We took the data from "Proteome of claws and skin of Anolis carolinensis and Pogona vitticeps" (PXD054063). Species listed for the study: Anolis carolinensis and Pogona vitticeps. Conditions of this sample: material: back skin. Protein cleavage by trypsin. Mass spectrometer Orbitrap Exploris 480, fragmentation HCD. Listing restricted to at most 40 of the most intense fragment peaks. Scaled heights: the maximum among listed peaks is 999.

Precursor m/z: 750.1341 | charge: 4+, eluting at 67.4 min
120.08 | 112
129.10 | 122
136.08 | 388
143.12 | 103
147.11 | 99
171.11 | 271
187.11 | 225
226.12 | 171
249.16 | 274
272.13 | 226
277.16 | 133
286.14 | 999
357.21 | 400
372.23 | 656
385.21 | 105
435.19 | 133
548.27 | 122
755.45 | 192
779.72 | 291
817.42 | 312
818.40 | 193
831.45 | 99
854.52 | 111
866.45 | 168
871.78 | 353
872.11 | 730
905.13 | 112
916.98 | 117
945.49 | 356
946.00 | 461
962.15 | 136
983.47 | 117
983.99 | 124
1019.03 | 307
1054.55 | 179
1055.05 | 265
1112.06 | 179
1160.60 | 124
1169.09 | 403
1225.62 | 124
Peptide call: LGDVYINDAFGTAHRAHSSMVGVNLPQK - 0.99
Molecular formula: C131H205N39O40S
Mass error: +4.9 ppm
Bonds covered: 16 of 27
Fragment annotation: 120.08 (Imm-F), 129.10 (y(1)-H2O), 136.08 (Imm-Y), 143.12 (a(2)), 147.11 (y(1)), 171.11 (b(2)), 226.12 (int. PQ), 249.16 (int. YI-CO), 272.13 (int. GDV), 277.16 (int. YI), 286.14 (b(3)), 357.21 (a(4)), 372.23 (y(3)), 385.21 (b(4)), 435.19 (int. GDVY), 548.27 (b(5)), 755.45 (y(7)), 779.72 (y(22)^3+), 817.42 (y(23)^3+), 854.52 (y(8)), 866.45 (y(16)^2+), 871.78 (y(24)^3+), 872.11 (y(24)^3+ 13C), 916.98 (y(17)^2+), 945.49 (y(18)^2+), 946.00 (y(18)^2+ 13C), 962.15 (y(27)^3+), 1019.03 (y(19)^2+), 1054.55 (y(20)^2+), 1055.05 (y(20)^2+ 13C), 1112.06 (y(21)^2+), 1169.09 (y(22)^2+), 1225.62 (y(23)^2+)